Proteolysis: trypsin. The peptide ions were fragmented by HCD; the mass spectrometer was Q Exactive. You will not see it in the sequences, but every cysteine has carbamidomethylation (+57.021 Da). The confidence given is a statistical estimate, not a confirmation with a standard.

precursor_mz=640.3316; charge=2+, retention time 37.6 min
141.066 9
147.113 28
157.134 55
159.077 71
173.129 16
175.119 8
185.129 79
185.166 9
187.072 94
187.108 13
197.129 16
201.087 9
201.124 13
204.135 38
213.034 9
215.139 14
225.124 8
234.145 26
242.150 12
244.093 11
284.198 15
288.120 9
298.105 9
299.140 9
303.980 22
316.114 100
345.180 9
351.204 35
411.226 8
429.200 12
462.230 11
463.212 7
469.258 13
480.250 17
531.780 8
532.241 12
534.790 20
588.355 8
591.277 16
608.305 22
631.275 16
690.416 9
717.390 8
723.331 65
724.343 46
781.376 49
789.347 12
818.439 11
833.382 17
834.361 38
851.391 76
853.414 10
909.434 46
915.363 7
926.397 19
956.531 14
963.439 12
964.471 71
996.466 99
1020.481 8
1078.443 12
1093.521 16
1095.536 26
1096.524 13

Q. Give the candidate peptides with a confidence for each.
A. ALVSGAGPTDTYK (firm, 99%)

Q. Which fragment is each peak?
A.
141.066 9 unassigned
147.113 28 y1
157.134 55 a2
159.077 71 unassigned
173.129 16 unassigned
175.119 8 unassigned
185.129 79 b2
185.166 9 unassigned
187.072 94 unassigned
187.108 13 unassigned
197.129 16 unassigned
201.087 9 unassigned
201.124 13 unassigned
204.135 38 unassigned
213.034 9 unassigned
215.139 14 unassigned
225.124 8 unassigned
234.145 26 unassigned
242.150 12 unassigned
244.093 11 unassigned
284.198 15 b3
288.120 9 unassigned
298.105 9 unassigned
299.140 9 unassigned
303.980 22 unassigned
316.114 100 unassigned
345.180 9 unassigned
351.204 35 unassigned
411.226 8 y3
429.200 12 unassigned
462.230 11 unassigned
463.212 7 unassigned
469.258 13 unassigned
480.250 17 unassigned
531.780 8 unassigned
532.241 12 unassigned
534.790 20 unassigned
588.355 8 unassigned
591.277 16 unassigned
608.305 22 unassigned
631.275 16 unassigned
690.416 9 unassigned
717.390 8 unassigned
723.331 65 unassigned
724.343 46 unassigned
781.376 49 y7
789.347 12 unassigned
818.439 11 unassigned
833.382 17 unassigned
834.361 38 unassigned
851.391 76 unassigned
853.414 10 unassigned
909.434 46 y9
915.363 7 unassigned
926.397 19 unassigned
956.531 14 unassigned
963.439 12 unassigned
964.471 71 unassigned
996.466 99 y10
1020.481 8 unassigned
1078.443 12 unassigned
1093.521 16 unassigned
1095.536 26 y11
1096.524 13 unassigned
Likely co-fragmented peptide: DAELQDQEFGK [z=2] - 187.072 -> b2 | 204.135 -> y2 | 316.114 -> b3 | 351.204 -> y3 | 429.200 -> b4 | 480.250 -> y4 | 608.305 -> y5 | 723.331 -> y6 | 851.391 -> y7 | 964.471 -> y8 | 1093.521 -> y9